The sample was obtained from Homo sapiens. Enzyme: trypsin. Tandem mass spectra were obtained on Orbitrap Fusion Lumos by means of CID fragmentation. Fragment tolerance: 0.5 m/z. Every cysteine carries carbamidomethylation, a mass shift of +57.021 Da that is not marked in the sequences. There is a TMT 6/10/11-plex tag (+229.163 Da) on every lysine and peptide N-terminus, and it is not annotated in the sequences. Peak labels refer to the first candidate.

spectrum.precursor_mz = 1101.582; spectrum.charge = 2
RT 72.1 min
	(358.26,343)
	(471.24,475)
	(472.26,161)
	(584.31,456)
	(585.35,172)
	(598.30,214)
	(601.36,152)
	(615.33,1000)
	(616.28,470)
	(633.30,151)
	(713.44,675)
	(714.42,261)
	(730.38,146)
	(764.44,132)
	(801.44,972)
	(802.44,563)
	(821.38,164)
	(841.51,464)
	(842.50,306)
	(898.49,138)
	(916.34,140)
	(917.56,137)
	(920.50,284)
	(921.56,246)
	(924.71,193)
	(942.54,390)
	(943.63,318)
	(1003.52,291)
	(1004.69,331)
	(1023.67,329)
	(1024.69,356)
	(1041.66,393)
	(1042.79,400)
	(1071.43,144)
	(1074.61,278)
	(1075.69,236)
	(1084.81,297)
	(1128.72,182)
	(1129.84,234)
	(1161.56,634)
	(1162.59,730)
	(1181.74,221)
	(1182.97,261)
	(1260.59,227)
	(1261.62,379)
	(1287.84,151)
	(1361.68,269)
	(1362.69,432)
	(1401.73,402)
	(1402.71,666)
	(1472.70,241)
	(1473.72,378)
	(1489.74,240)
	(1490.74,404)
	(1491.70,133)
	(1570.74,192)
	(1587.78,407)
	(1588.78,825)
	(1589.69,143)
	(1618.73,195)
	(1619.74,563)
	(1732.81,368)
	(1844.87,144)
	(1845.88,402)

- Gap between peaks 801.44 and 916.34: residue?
  The separation is 114.90, consistent with aspartate (D) at residue mass 115.03.

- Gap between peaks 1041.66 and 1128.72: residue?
  The gap equals 87.06 and corresponds to serine (S), which has a residue mass of 87.03.

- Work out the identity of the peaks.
  615.33: y5, 801.44: y7, 713.44: b4, 1161.56: y11, 802.44: y7 iso1, 471.24: b2, 616.28: y5 iso1, 841.51: b5, 584.31: b3, 1587.78: b13, 1401.73: b11, 1041.66: b7, 942.54: b6, 358.26: b1, 1023.67: b7-H2O, 842.50: b5 iso1, 1003.52: y9, 1074.61: y10, 1361.68: y13, 714.42: b4 iso1, 1472.70: b12 or y14-NH3, 1489.74: y14, 1075.69: y10 iso1, 1260.59: y12, 1181.74: b9-H2O, 598.30: y5-NH3, 1618.73: y15, 1570.74: b13-NH3, 1128.72: b8, 585.35: b3 iso1, 472.26: b2 iso1, 730.38: y6, 1844.87: y17, 916.34: y8, 898.49: y8-H2O

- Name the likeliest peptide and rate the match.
  QLLEQTVSASDADQQALR, very high, 99%

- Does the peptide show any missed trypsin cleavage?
  No site was missed.

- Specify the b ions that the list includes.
  b1, b2, b3, b4, b5, b6, b7, b8, b11 and b13.

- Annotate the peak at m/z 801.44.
  The signal at m/z 801.44 corresponds to y7, namely the last 7 residues (ADQQALR), charge 1+.